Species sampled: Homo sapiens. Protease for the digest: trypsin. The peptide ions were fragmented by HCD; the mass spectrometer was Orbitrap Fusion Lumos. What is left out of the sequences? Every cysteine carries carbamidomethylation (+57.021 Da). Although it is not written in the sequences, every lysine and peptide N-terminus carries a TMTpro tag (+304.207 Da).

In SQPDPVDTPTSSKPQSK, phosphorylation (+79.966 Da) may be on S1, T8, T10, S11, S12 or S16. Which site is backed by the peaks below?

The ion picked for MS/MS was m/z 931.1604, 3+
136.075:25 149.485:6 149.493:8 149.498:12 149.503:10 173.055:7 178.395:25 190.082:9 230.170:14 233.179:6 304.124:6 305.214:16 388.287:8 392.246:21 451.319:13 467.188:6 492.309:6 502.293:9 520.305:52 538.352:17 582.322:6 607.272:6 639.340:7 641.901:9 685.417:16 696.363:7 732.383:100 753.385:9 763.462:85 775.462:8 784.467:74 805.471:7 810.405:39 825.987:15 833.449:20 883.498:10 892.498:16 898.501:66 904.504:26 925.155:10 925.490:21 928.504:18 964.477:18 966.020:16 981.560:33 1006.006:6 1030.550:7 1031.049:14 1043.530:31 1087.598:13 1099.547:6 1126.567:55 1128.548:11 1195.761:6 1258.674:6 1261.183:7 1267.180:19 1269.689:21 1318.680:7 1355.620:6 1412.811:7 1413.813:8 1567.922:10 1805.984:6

With the modification on T8 there is a fit to y9(2+) at 784.467 and y9 at 1567.922; with it on T10 there is not. On the basis of y7(2+) at 685.417, y9(2+) at 784.467 and y9 at 1567.922, the site that fits is T8, not S11. What is seen for y7(2+) at 685.417, y9(2+) at 784.467 and y9 at 1567.922 fits T8 and does not fit S12. Answer: T8 (SQPDPVDT[Phospho]PTSSKPQSK).

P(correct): 99%
Assigned peaks:
305.214 → whole tag
392.246 → b1
451.319 → y1
492.309 → a2
502.293 → b2-H2O
520.305 → b2
538.352 → y2
641.901 → y6(2+)
685.417 → y7(2+)
732.383 → b4
763.462 → y4
775.462 → y9-H2O(2+)
784.467 → y9(2+)
805.471 → internal-PTSSK
825.987 → y10-H3PO4(2+)
883.498 → y11-H3PO4(2+)
898.501 → prec-H3PO4(3+)
925.155 → prec-H2O(3+)
925.490 → prec-NH3(3+)
928.504 → b6
966.020 → b13-H3PO4(2+)
981.560 → y13-H3PO4(2+)
1006.006 → b13-H2O(2+)
1030.550 → y13(2+)
1031.049 → y13(2+) M+1
1043.530 → b7
1087.598 → y15-H3PO4(2+)
1126.567 → b8-H3PO4
1195.761 → y5
1567.922 → y9